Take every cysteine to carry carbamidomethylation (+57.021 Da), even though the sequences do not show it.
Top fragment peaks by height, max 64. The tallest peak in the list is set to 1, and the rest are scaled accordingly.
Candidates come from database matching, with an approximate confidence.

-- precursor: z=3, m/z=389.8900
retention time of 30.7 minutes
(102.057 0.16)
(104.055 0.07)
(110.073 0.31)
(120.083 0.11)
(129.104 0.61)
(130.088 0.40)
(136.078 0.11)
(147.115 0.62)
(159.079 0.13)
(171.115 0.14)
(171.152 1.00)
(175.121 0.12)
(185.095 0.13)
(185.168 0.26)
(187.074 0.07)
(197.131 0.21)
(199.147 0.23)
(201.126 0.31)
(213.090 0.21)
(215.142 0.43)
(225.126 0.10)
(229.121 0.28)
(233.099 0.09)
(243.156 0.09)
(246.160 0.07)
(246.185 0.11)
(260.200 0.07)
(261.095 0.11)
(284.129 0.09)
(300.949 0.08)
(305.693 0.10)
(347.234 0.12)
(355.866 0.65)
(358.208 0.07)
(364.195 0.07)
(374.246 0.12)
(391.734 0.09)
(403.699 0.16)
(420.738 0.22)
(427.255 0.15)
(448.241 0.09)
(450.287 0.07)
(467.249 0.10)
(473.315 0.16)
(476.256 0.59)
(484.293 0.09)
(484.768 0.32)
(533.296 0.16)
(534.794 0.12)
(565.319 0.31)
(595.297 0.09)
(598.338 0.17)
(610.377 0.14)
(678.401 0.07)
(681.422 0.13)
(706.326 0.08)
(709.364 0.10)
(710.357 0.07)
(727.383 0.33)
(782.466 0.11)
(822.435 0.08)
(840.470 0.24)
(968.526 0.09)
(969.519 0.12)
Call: VVELENHTVK
Confidence: 99%
PTMs: none; Molecular formula: C51H86N14O17; Theoretical neutral mass: 1166.6295 Da; Order not fixed by the main ion series: none
Identified fragments:
171.152,a2
147.115,y1
129.104,y1-H2O
476.256,y8-H2O(2+)
130.088,y1-NH3
727.383,y6
110.073,immonium H
840.470,y7
199.147,b2
420.738,y7(2+)
598.338,y5
102.057,immonium E
534.794,y9(2+)
347.234,y3
969.519,y8
246.185,y2
484.293,y4
710.357,y6-NH3
364.195,y6(2+)

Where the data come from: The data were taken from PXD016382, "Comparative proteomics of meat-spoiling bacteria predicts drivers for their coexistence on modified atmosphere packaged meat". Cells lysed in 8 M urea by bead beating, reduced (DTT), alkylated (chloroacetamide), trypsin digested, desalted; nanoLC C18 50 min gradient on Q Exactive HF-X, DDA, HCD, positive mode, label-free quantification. Experimental condition: material: bacterial cells; medium: meat simulation medium; time: exponential growth phase. For digestion, trypsin was used. The instrument in this experiment was Q Exactive HF-X; ions were fragmented by HCD.